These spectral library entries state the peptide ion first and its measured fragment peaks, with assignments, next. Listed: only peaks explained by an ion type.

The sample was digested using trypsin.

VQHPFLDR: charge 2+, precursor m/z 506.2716
* mz=110.071 int=90.4 immonium H
* mz=120.080 int=49.7 immonium F
* mz=175.118 int=49.2 y1
* mz=228.133 int=5.9 b2
* mz=347.179 int=5.5 b3-H2O
* mz=358.211 int=3.2 int. PFL
* mz=365.192 int=13.7 b3
* mz=403.230 int=3.3 y3
* mz=550.301 int=7.8 y4
* mz=647.351 int=100.0 y5
* mz=766.401 int=10.1 y6-H2O
* mz=784.415 int=57.2 y6
* mz=895.457 int=4.9 y7-NH3
Reliability: confident

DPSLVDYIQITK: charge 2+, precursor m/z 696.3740
* mz=129.102 int=53.6 y1-H2O
* mz=136.076 int=83.5 immonium Y
* mz=147.113 int=24.4 y1
* mz=195.075 int=15.2 b2-H2O
* mz=248.160 int=24.2 y2
* mz=282.109 int=100.0 b3-H2O
* mz=300.122 int=70.1 b3
* mz=361.246 int=18.3 y3
* mz=378.167 int=14.2 int. VDY
* mz=385.207 int=9.9 a4
* mz=392.183 int=11.1 int. DYI
* mz=395.193 int=34.2 b4-H2O
* mz=413.201 int=15.6 b4
* mz=472.279 int=10.9 y4-NH3
* mz=489.304 int=23.9 y4
* mz=512.271 int=10.7 b5
* mz=520.239 int=18.1 int. DYIQ
* mz=765.456 int=26.6 y6
* mz=880.479 int=86.0 y7
* mz=979.544 int=88.8 y8
* mz=1092.635 int=26.0 y9
Reliability: confident